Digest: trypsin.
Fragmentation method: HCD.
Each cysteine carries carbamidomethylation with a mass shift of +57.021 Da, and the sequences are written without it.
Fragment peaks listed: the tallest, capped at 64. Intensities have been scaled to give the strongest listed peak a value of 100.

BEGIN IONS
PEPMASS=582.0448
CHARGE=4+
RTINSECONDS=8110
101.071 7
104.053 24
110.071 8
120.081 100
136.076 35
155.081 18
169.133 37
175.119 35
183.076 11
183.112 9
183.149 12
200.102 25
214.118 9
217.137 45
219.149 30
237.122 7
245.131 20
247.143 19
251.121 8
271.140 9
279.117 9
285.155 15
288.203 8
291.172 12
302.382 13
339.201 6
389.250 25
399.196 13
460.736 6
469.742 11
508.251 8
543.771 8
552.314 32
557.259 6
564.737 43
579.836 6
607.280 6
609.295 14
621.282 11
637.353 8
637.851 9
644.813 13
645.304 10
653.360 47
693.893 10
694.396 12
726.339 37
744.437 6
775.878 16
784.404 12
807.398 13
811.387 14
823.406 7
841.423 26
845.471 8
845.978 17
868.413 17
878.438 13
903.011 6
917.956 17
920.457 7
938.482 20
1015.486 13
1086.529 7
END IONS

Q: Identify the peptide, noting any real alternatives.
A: IMFVVNAVYAMAHALHNMHR (confidence 0.99)

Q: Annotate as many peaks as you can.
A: 104.05 immonium M, 110.07 immonium H, 120.08 immonium F, 136.08 immonium Y, 175.12 y1, 214.12 internal-VN, 217.14 a2, 219.15 internal-FV-CO, 245.13 b2, 247.14 internal-FV, 251.12 internal-MF-CO, 279.12 internal-MF, 285.16 internal-VNA, 508.25 y8(2+), 543.77 y9(2+), 557.26 y4, 609.30 y10(2+), 644.81 y11(2+), 645.30 y11(2+) iso1, 726.34 y12(2+), 775.88 y13(2+), 807.40 y6, 811.39 y14(2+), 868.41 y15(2+), 878.44 y7, 917.96 y16(2+), 1015.49 y8, 1086.53 y9

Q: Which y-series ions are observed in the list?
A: y1, y4, y6, y7, y8, y9, y10, y11, y12, y13, y14, y15 and y16.

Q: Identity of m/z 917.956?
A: It is y16(2+) at m/z 917.956: the last 16 residues (VNAVYAMAHALHNMHR), charge 2+.

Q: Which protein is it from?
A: Metabotropic glutamate receptor 2 (Grm2, Q14BI2, Mus musculus), residues 378 to 397 (shared; other genes: 1).